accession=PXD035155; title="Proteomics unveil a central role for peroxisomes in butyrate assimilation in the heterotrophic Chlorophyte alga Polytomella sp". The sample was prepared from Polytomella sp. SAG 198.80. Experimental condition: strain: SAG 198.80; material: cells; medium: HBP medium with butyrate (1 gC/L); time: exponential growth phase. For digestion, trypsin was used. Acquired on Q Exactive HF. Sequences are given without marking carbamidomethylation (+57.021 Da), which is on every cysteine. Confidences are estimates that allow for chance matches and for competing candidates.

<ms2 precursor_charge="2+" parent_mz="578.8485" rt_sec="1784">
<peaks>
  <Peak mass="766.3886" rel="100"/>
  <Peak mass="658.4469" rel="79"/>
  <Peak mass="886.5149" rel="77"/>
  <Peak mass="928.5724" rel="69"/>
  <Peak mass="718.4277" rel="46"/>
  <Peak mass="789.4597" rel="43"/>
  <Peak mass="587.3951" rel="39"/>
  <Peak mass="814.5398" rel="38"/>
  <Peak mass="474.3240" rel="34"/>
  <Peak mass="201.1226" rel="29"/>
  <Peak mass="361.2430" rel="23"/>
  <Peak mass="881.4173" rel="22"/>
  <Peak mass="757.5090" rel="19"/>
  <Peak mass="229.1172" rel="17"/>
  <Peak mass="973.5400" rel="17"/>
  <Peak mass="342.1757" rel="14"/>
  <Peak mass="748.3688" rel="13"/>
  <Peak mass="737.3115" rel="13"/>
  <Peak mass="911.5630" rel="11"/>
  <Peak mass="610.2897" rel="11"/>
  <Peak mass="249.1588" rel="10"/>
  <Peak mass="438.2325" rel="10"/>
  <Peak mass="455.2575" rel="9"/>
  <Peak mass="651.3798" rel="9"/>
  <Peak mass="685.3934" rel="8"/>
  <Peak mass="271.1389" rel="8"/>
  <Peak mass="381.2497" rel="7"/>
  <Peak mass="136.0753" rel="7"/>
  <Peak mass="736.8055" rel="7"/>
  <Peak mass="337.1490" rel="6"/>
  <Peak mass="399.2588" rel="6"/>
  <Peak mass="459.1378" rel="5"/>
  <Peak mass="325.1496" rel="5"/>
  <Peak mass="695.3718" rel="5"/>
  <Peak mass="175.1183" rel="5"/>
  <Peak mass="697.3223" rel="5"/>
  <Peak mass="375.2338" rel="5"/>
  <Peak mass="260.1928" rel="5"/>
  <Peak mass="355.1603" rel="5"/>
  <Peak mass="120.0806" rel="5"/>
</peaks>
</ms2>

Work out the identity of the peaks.
201.12 = a2, 229.12 = b2, 260.19 = y2, 271.14 = int. NGV, 325.15 = b3-H2O, 342.18 = int. NGVA, 361.24 = y3, 399.26 = y8-NH3(2+), 474.32 = y4, 658.45 = y6, 757.51 = y7, 814.54 = y8, 911.56 = y9-NH3, 928.57 = y9

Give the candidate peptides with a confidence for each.
VENGVAIITLK
Reliability: firm
Next best: none in contention
Probably co-isolated: ANSPAMLVLSR, charge 2, m/z 579.82; its peaks: 175.12 = y1, 375.23 = y3, 718.43 = y6, 789.46 = y7, 886.51 = y8, 973.54 = y9